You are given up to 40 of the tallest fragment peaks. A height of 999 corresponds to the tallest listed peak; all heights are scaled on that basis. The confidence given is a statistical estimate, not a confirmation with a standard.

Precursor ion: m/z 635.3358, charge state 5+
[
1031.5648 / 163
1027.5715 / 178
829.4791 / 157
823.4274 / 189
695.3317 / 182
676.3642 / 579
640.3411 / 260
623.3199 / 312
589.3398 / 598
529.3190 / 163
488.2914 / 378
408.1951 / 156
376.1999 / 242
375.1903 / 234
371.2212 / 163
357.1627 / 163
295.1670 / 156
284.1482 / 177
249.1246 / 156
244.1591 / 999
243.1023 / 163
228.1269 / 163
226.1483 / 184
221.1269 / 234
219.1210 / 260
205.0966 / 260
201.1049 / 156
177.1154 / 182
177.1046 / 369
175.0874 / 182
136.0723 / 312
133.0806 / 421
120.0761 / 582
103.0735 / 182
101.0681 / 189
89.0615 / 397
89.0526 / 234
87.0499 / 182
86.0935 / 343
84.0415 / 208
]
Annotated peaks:
  244.1591 y_2
  589.3398 y_5
  676.3642 y_6
  488.2914 y_4
  86.0935 L/I immonium
  136.0723 Y immonium
  823.4274 y_7
  295.1670 y_5++
Sequence: INQNLFLQGLRDKYNALYGQFSTLMPK
Estimated probability: 0.60
Neutral mass: 3171.643 Da

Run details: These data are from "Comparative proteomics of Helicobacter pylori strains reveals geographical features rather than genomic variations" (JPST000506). Sample details: organism: Helicobacter pylori. The protease here was trypsin.